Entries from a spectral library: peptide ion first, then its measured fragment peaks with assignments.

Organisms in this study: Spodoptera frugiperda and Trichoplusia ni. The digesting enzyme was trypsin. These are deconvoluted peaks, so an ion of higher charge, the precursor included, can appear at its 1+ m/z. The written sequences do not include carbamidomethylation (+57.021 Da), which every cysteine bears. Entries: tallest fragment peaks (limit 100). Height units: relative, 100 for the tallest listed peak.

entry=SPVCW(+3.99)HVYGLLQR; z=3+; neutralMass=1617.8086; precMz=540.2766
Mass,intensity,annotation
110.072,32.7,imm H
117.103,3.7,
120.081,28.9,
129.102,7.5,
130.086,4.4,
131.118,16.5,
133.043,4.4,imm C(cam)
136.076,21.1,imm Y
143.118,4.7,int(GL-CO)
146.060,6.3,
147.113,6.9,
157.097,42.8,a2
157.133,5.0,
158.090,3.4,y1-NH3
163.087,4.3,
169.134,21.3,int(PV-CO)
171.112,3.1,int(GL)
174.055,8.6,
175.119,31.7,y1
178.065,8.2,
183.113,3.2,
185.092,23.4,b2
185.128,3.8,
197.129,10.4,int(PV)
199.181,4.1,
200.140,3.3,
201.124,4.1,
209.140,6.4,int(HV-CO)
215.139,17.4,
217.136,5.3,
223.156,3.6,
225.124,3.1,
226.119,7.8,
228.134,3.2,
233.165,14.8,
235.144,3.3,
237.137,5.3,int(HV)
242.151,3.7,int(LQ)
243.133,10.9,
245.132,6.2,
248.123,3.4,
260.107,10.5,int(VC)
265.109,11.3,
274.122,17.8,
276.119,22.2,
282.183,12.5,
284.160,5.3,b3
286.151,6.1,y2-NH3
303.178,6.0,y2
328.183,3.0,
334.180,2.8,
338.209,8.7,
351.112,7.0,int(CW(+3.99))
357.160,3.5,int(PVC)
372.224,20.2,
374.187,7.9,
386.165,5.8,b6 2+
404.189,3.4,
416.262,9.5,y3
470.158,4.4,
488.171,11.6,int(CW(+3.99)H)
529.349,5.7,y4
551.256,4.7,
552.260,15.5,
559.245,6.7,
569.226,4.2,
574.270,4.4,
586.367,41.7,y5
587.239,9.1,int(VCW(+3.99)H)
590.295,3.2,
638.286,11.6,
650.322,4.0,
651.328,14.7,
656.296,13.2,
666.280,7.6,
684.292,22.3,int(PVCW(+3.99)H)
686.300,3.2,
721.364,5.0,
722.367,10.9,
723.366,16.8,
725.319,5.8,
732.404,3.8,y6-NH3
743.330,8.2,a6
749.430,100.0,y6
753.309,4.9,b6-H2O
755.368,6.0,
771.323,4.2,b6
783.355,3.9,int(PVCW(+3.99)HV)
818.424,7.8,
835.451,3.8,
836.454,9.5,
848.500,39.4,y7
965.491,6.3,
985.558,36.3,y8
1175.639,3.4,y9
1317.650,6.7,
1335.663,12.7,y10
1434.731,13.7,y11
1531.774,4.3,
1531.789,3.5,y12
$$$$
Posterior probability: 0.90

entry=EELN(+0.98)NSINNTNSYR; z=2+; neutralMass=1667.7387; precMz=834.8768
Mass,intensity,annotation
115.051,2.6,
120.081,3.3,
129.066,3.3,
129.102,9.9,
130.086,2.9,
133.061,2.7,
136.076,3.6,imm Y
147.113,6.5,
157.061,5.5,
158.092,3.1,y1-NH3
173.129,4.5,int(SI-CO)
174.066,11.0,
175.119,28.9,y1
183.113,5.9,int(SI-H2O)
184.072,4.6,int(NS-H2O)
185.056,6.1,
190.053,2.6,
195.076,7.4,
199.071,3.1,
201.123,4.7,int(SI)
202.082,10.0,int(NS)
203.066,7.5,
204.134,2.5,
212.067,3.1,
213.087,10.0,
215.139,3.1,
226.118,5.4,
229.093,4.1,int(NN)
229.118,5.1,int(LN(+0.98))
230.077,18.9,int(N(+0.98)N)
231.098,35.2,a2
240.134,3.2,
241.082,26.2,b2-H2O
245.078,2.6,
258.145,8.1,
259.092,64.9,b2
276.156,6.4,
290.135,6.2,
299.099,15.8,int(N(+0.98)NS-H2O)
317.109,11.2,int(N(+0.98)NS)
325.151,5.3,
326.173,4.6,
338.181,10.7,y2
343.161,13.8,int(LN(+0.98)N)
343.208,8.7,
354.165,8.8,b3-H2O
359.133,5.4,
367.161,7.0,
372.179,3.7,b3
376.221,6.0,
385.172,11.5,
395.157,3.1,
412.184,7.5,
423.188,3.9,
425.215,15.2,y3
430.187,3.0,
430.242,10.5,
458.225,21.0,
476.233,4.1,
480.247,3.4,
522.230,3.7,y4-NH3
539.257,18.2,y4
559.280,4.3,
591.267,3.4,
593.306,11.2,
640.304,23.2,y5
652.257,6.1,
653.245,3.5,
670.264,4.9,b6-H2O
692.372,4.3,
720.308,2.5,
737.323,8.6,y6-NH3
754.347,30.8,y6
771.328,10.5,
806.419,9.2,
817.435,3.6,
850.380,3.5,y7-H2O
851.363,19.4,y7-NH3
868.390,100.0,y7
879.360,5.1,
962.502,10.1,
964.454,5.1,y8-NH3
981.474,33.8,y8
983.458,2.4,
1050.495,2.5,y9-H2O
1051.482,8.4,y9-NH3
1068.505,68.1,y9
1077.529,5.4,
1134.552,7.6,
1165.521,7.9,y10-NH3
1182.547,27.3,y10
1221.585,3.9,
1252.557,4.8,
1262.529,4.8,
1279.576,3.6,y11-H2O
1280.554,18.4,y11-NH3
1297.576,49.3,y11
1335.625,2.4,
1393.635,5.0,y12-NH3
1410.661,10.0,y12
$$$$
Posterior probability: 0.98